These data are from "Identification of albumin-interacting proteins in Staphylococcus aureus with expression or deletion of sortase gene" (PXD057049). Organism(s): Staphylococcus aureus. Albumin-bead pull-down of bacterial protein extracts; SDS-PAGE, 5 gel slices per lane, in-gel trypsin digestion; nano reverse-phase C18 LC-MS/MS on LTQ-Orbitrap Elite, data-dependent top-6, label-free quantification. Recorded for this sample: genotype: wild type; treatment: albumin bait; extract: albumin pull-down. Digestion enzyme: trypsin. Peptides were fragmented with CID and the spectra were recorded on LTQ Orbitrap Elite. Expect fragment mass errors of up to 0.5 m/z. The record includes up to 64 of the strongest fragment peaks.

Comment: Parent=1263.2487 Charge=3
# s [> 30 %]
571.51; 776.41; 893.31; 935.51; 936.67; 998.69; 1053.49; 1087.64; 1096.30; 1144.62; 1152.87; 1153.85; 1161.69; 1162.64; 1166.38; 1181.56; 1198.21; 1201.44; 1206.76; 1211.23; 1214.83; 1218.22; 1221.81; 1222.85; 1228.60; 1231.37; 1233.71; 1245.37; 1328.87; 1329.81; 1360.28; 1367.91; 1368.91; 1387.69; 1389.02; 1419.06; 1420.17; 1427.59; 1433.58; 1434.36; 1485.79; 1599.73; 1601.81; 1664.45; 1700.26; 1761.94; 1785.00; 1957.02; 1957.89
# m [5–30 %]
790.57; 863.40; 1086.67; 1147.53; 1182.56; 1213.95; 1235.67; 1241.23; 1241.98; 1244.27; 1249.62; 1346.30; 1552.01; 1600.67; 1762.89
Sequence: RHPYFYAPELLYYANKYNGVFQEC[Propionamide]C[Carbamidomethyl]QAEDK (confidence 35%)
Precursor neutral mass: 3786.724 Da
Peak annotations:
1181.56,y9+
1761.94,y14+
935.51,b7+
1201.44,y19++
1152.87,b18++
1427.59,y11+
1387.69,b11+
1161.69,b9+
1599.73,b25++
1214.83,b29+++
1785.00,b14+
1162.64,b9+ 13C
1053.49,y8+
893.31,b14++
1086.67,b17-H2O++
1182.56,y9+ 13C
1762.89,y14+ 13C